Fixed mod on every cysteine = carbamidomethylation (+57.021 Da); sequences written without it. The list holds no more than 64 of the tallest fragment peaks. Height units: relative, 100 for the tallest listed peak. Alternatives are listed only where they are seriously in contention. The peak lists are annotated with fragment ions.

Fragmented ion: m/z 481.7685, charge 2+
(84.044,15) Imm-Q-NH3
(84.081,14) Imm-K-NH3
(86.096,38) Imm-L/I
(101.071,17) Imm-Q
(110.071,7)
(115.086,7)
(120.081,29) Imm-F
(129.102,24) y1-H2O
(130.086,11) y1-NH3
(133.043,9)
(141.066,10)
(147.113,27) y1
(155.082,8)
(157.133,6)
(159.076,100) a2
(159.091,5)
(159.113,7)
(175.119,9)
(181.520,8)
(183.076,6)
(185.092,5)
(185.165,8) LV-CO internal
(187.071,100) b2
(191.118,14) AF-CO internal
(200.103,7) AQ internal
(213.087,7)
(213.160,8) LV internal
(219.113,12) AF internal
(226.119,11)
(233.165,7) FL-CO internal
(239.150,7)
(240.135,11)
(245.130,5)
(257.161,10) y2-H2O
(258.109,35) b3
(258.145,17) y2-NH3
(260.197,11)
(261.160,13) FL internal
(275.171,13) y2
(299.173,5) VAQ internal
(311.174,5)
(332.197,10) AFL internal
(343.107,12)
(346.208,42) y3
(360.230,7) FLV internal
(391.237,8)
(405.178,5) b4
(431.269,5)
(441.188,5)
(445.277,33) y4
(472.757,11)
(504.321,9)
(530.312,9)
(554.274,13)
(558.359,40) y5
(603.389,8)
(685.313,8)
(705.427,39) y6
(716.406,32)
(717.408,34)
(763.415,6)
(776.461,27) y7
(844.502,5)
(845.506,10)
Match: DAAFLVAQK 99%
Modified residues: none | Chemical formula: C44H71N11O13 | Theoretical neutral mass: 961.5233 Da | Backbone bonds with an ion: 7 of 8 | Organism: Toxoplasma gondii | Residues whose order the peaks leave open: D1-A2

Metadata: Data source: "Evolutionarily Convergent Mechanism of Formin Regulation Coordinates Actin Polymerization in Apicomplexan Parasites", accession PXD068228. Taxon: Toxoplasma gondii ME49. Recorded for this sample: strain: ME49; extract: in-gel tryptic digest. The enzyme used for digestion was trypsin. The mass spectrometer was Orbitrap Eclipse.